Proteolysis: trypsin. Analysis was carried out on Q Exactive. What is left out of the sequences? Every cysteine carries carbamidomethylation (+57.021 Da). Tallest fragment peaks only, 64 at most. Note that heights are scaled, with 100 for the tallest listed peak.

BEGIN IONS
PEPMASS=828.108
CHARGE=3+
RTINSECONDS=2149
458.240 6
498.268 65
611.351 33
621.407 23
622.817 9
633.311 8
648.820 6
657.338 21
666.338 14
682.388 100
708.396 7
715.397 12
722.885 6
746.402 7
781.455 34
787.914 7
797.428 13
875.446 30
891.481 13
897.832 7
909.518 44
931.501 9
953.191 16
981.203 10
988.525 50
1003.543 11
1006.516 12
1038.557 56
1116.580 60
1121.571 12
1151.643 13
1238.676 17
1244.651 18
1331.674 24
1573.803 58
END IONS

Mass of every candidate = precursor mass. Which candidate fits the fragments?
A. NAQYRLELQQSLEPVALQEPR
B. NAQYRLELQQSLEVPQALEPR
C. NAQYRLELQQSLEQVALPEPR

Candidate C, NAQYRLELQQSLEQVALPEPR.

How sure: high, 99%
Annotation:
498.268 y4
611.351 y5
622.817 b10(2+)
633.311 b5
657.338 b11-H2O(2+)
666.338 b11(2+)
682.388 y6
722.885 b12(2+)
746.402 b6
781.455 y7
875.446 b7
909.518 y8
988.525 b8
1003.543 y17(2+)
1038.557 y9
1116.580 b9
1151.643 y10
1238.676 y11
1244.651 b10
1331.674 b11
1573.803 b13